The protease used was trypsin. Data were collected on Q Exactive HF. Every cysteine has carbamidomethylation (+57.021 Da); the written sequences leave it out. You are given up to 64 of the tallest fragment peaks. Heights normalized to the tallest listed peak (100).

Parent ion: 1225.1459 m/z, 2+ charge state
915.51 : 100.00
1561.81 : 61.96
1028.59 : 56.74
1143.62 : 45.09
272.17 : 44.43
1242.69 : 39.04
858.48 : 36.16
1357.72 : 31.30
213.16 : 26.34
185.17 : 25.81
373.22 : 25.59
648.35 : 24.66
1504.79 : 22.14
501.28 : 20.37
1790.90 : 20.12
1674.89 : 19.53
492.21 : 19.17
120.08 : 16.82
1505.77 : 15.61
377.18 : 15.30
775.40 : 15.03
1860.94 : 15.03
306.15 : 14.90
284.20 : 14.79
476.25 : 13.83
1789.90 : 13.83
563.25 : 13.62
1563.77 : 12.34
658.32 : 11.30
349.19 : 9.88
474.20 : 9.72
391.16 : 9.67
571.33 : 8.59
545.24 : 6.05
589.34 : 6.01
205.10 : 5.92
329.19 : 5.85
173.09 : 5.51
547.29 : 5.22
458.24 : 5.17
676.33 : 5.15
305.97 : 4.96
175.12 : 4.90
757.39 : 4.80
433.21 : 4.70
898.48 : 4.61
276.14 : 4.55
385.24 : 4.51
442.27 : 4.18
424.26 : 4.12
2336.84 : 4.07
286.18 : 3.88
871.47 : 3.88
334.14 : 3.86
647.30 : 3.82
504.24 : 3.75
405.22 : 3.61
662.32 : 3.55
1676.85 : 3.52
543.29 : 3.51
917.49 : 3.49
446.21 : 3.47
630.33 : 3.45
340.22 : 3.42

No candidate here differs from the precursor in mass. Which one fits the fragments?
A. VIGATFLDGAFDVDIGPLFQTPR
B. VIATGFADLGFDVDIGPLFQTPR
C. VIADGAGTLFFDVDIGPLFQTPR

Answer: B
Matching the b and y ions to the spectrum gives 16 for A, 22 for B and 14 for C.

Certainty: near certain
Ions assigned: 120.08 F immonium, 173.09 internal-AT, 175.12 y1, 185.17 a2, 205.10 internal-GF, 213.16 b2, 272.17 y2, 276.14 internal-FQ, 284.20 b3, 286.18 internal-IAT, 306.15 internal-TGF, 334.14 internal-FAD, 373.22 y3, 377.18 internal-FQT, 385.24 b4, 391.16 internal-GFAD, 424.26 b5-H2O, 433.21 internal-DLGF, 442.27 b5, 501.28 y4, 571.33 b6-H2O, 589.34 b6, 630.33 y5-H2O, 648.35 y5, 757.39 b8-H2O, 775.40 b8, 858.48 y7, 898.48 y8-NH3, 915.51 y8, 1028.59 y9, 1143.62 y10, 1242.69 y11, 1357.72 y12, 1504.79 y13, 1561.81 y14, 1674.89 y15, 1789.90 y16, 1790.90 y16 13C, 1860.94 y17